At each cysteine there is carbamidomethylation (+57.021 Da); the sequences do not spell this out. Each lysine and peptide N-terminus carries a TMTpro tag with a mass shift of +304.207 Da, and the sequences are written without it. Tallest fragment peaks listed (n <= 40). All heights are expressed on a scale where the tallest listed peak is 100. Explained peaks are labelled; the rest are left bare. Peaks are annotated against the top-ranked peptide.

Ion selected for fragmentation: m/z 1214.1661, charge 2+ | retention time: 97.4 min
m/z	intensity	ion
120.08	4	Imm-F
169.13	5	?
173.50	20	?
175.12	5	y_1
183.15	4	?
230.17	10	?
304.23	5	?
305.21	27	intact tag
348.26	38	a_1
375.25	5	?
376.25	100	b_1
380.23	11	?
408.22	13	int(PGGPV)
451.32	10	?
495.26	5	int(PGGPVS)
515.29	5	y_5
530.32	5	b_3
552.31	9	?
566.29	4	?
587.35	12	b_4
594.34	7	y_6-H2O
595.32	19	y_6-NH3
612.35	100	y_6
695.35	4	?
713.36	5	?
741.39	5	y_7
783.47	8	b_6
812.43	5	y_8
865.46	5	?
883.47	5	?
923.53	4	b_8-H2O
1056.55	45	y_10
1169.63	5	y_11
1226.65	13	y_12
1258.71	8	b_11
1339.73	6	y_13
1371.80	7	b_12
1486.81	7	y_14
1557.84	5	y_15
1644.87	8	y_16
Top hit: APGGPVSAFLGIPFAEPPVGSR - near certain, 99%
Mods: only the fixed ones
Molecular formula: C107[13C]7H176N26[15N]2O30
Intensity explained: 82%
Bonds covered: 15 of 21
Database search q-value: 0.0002
Source protein: Acetylcholinesterase (Ache, P37136)
Protein positions: 55-76
Measured neutral mass: 2426.318 Da

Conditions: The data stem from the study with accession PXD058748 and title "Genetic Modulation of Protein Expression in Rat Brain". Sample from Rattus norvegicus. Sample details: material: whole brain. Digestion enzyme: trypsin. How were the spectra acquired? On Orbitrap Fusion, using HCD.